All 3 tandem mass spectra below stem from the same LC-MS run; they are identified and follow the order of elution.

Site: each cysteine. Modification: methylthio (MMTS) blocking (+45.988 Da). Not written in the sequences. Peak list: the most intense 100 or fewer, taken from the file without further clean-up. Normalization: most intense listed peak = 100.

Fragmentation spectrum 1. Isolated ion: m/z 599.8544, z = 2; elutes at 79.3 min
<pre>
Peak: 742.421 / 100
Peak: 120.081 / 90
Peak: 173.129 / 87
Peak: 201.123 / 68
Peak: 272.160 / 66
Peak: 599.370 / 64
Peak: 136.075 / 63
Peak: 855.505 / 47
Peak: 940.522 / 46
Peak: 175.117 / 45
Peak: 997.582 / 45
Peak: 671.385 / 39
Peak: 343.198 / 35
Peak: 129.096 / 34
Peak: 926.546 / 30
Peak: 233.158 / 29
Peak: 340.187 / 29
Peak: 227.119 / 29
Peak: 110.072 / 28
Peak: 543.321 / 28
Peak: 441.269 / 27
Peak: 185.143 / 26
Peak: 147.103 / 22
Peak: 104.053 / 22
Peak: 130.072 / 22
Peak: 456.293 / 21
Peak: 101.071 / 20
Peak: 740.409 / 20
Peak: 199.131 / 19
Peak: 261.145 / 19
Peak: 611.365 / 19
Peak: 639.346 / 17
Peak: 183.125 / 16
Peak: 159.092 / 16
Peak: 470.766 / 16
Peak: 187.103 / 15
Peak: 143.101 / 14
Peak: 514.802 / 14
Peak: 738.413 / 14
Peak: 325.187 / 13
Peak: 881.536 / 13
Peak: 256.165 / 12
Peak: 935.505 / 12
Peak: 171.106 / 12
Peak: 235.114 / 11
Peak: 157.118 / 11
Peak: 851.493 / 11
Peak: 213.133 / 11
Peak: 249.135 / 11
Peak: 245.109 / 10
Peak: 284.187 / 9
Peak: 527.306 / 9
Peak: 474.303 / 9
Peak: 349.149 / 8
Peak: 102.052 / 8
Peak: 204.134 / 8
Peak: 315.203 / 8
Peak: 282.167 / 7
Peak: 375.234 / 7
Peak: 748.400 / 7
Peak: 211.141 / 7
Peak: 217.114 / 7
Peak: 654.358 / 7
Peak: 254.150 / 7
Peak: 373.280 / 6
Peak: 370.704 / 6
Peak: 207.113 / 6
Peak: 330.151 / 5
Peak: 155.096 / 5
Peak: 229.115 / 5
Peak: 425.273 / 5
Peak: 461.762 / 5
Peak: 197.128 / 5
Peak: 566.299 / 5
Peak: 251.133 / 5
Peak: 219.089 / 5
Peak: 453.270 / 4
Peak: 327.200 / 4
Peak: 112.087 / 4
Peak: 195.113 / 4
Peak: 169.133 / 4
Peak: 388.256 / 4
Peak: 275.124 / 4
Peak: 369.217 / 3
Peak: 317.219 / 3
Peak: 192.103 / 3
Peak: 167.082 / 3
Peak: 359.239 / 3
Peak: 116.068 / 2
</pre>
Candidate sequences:
  SIAAIAQSPLAR selected as M+1 - 0.99
Chemical formula: C52H92N16O16
Organism: Gallus gallus
Assigned peaks: Q immonium = 101.071 | R-NH3 immonium = 112.087 | a2 = 173.129 | y1 = 175.117 | b2 = 201.123 | b3-H2O = 254.150 | int IAA = 256.165 | b3 = 272.160 | a4 = 315.203 | b4-H2O = 325.187 | b4 = 343.198 | y3 = 359.239 | y4 = 456.293 | y5 = 543.321 | y6-NH3 = 654.358 | y6 = 671.385 | b8 = 742.421 | y8 = 855.505 | y9 = 926.546 | b10-NH3 = 935.505 | y10 = 997.582

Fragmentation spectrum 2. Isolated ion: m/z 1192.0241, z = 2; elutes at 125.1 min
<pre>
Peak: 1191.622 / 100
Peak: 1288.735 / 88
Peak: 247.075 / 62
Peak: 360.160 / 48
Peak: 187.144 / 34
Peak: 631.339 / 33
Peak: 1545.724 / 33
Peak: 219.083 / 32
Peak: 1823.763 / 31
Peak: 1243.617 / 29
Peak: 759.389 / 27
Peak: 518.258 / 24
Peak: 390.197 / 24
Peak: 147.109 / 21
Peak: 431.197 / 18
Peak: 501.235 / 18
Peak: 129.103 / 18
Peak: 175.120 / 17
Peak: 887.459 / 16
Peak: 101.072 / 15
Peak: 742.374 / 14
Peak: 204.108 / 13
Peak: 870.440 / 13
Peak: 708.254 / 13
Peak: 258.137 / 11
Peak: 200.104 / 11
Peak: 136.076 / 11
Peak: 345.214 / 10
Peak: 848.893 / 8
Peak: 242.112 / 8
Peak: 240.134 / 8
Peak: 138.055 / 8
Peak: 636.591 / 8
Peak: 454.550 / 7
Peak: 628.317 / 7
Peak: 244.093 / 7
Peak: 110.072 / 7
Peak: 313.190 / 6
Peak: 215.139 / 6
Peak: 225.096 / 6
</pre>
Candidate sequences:
  DMLAQCESNTNELQQLQNEK selected as M+1 - 0.99
Chemical formula: C94H156N28O38S3
Organism: Gallus gallus
Assigned peaks: Q immonium = 101.072 | y1-H2O = 129.103 | int AQ = 200.104 | a2 = 219.083 | int NE = 244.093 | b2 = 247.075 | b3 = 360.160 | y3 = 390.197 | b4 = 431.197 | y4-NH3 = 501.235 | y4 = 518.258 | y5 = 631.339 | b6 = 708.254 | y6-NH3 = 742.374 | y6 = 759.389 | y7-NH3 = 870.440 | y7 = 887.459 | y10 = 1243.617 | y13 = 1545.724 | y15 = 1823.763

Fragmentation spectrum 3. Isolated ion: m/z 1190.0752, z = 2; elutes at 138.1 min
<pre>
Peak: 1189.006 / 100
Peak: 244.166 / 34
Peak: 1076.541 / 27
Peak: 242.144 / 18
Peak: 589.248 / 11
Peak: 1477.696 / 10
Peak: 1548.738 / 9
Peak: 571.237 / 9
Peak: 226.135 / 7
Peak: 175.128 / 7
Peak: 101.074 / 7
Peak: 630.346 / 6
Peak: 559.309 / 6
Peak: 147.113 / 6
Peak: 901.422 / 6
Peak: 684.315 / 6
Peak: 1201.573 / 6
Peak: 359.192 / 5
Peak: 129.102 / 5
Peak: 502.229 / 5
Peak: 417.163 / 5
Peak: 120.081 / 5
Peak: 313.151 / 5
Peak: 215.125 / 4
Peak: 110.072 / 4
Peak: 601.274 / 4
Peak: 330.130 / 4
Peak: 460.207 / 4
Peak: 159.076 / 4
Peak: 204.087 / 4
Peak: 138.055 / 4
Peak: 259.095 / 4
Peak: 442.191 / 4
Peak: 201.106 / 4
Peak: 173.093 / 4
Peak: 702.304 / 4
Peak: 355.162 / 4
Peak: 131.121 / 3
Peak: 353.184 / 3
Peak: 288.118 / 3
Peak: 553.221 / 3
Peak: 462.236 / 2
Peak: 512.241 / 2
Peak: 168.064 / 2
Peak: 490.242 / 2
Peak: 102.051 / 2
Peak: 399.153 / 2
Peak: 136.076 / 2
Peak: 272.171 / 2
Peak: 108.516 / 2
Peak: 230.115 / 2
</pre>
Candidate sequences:
  TASAEEIQAFENELSQASIDPK selected as M+1 - 0.90
Chemical formula: C101H160N26O40
Organism: Gallus gallus
Assigned peaks: F immonium = 120.081 | y1-H2O = 129.102 | y1 = 147.113 | int AS = 159.076 | b2 = 173.093 | int ASA = 230.115 | y2 = 244.166 | int SAE = 288.118 | b4-H2O = 313.151 | int AEE = 330.130 | y3 = 359.192 | int SAEE = 417.163 | b5-H2O = 442.191 | b5 = 460.207 | y5 = 559.309 | b6-H2O = 571.237 | b6 = 589.248 | y6 = 630.346 | b7-H2O = 684.315 | b9 = 901.422 | y13 = 1477.696 | y14 = 1548.738

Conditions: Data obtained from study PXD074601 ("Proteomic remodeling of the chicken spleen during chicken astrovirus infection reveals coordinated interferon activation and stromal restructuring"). Derived from Gallus gallus. The study asks how chicken astrovirus infection, linked to white chick syndrome, changes the spleen proteome. Twenty-one-day-old specific-pathogen-free White Leghorn chickens were orally infected with the virus or given PBS, and spleens taken 4 days later were compared by label-free quantitative proteomics and integrated with earlier RNA-seq data. Recorded for this sample: strain: specific-pathogen-free White Leghorn; material: spleen; time: 4 days post-infection. Protein digestion was performed with trypsin. Measured on Q Exactive.